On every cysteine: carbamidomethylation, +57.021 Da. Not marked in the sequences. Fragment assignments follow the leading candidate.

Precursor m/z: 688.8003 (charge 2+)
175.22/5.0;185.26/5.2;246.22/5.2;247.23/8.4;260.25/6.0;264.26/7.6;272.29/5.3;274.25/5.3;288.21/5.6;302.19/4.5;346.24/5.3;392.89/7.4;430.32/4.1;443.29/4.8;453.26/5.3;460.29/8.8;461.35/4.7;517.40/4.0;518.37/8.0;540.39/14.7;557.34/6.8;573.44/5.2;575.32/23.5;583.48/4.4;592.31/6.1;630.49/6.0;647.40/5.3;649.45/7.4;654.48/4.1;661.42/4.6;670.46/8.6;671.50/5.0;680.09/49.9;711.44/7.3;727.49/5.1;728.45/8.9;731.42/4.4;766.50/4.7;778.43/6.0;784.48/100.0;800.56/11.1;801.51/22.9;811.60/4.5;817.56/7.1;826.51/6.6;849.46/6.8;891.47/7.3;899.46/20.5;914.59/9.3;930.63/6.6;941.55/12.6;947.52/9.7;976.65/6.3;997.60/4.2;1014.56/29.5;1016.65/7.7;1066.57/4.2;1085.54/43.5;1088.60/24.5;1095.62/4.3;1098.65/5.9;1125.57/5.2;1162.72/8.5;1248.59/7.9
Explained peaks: y1 (175.22), y3 (453.26), y4 (540.39), y6 (784.48), y6^2 (392.89), y7 (899.46), y8 (1014.56), y9 (1085.54), y10 (1248.59), y2-H2O (288.21), y5-NH3 (670.46), y6-H2O (766.50), b2-H2O (274.25), b3-NH3 (346.24), b4-H2O (460.29), b5-H2O (575.32), a2 (264.26), p-H2O^2 (680.09)
Match: QYADDPFSFMR
Certainty: 0.99
Mods: none; Molecular formula: C62H85N15O19S; Matched intensity: 52%; Backbone bonds with an ion: 8 of 10; Precursor neutral mass: 1375.586 Da; Order not shown by the fragments: P6-F7, F9-M10

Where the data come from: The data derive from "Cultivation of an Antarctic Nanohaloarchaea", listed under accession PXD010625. Experimental condition: run type: fraction series; organism: Candidatus Nanohaloarchaeum antarcticus with Halorubrum lacusprofundi (enrichment co-culture); material: cells (whole cell protein extract); extract: SDS-PAGE gel slice, in-gel trypsin digest; fraction: gel slice 52-95 kDa. The protease used was trypsin. The mass spectrometer used for acquisition was Orbitrap Fusion Lumos. Fragment m/z values are accurate only to about 0.5.